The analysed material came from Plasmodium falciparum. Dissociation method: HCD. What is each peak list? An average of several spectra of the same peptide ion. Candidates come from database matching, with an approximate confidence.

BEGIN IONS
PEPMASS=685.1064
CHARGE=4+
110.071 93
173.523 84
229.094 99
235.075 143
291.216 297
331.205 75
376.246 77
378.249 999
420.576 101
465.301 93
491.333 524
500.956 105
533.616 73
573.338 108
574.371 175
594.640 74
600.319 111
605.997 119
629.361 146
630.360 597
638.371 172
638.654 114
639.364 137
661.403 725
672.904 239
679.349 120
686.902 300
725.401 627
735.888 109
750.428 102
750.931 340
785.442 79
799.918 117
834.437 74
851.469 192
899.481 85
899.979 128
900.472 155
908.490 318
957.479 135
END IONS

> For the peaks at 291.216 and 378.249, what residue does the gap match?
Gap 87.033: serine (S), residue mass 87.032.

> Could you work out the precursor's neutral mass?
2736.396 Da, the result of (m/z minus 1.00728) times 4.

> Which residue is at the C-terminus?
Lysine, symbol K.

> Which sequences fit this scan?
(itraq4)-GK(itraq4)NK(itraq4)S(ph)SENIQSNNVSM(ox)ISK(itraq4)
Confidence in the match: good
Also possible: (itraq4)-GK(itraq4)NK(itraq4)SS(ph)ENIQSNNVSM(ox)ISK(itraq4) [speculative]
Too few site-determining ions to place the modification firmly.

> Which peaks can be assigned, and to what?
m/z 229.09: internal-NN
m/z 235.08: internal-SM(ox)
m/z 291.22: y1
m/z 378.25: y2
m/z 465.30: b5-H3PO4(2+)
m/z 491.33: y3
m/z 533.62: b10(3+)
m/z 573.34: b7-H3PO4(2+)
m/z 574.37: y4-CH4SO
m/z 630.36: b8-H3PO4(2+)
m/z 638.37: y4
m/z 638.65: b13(3+)
m/z 639.36: y4+i
m/z 661.40: y5-CH4SO
m/z 679.35: b8(2+)
m/z 686.90: b9-H3PO4(2+)
m/z 725.40: y5
m/z 735.89: b9(2+)
m/z 750.93: b10-H3PO4(2+)
m/z 799.92: b10(2+)
m/z 834.44: b11-H2O(2+)
m/z 851.47: b12-H3PO4(2+)
m/z 908.49: b13-H3PO4(2+)
m/z 957.48: b13(2+)

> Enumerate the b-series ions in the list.
b8, b9, b10 and b13.

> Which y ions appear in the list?
y1, y2, y3, y4 and y5.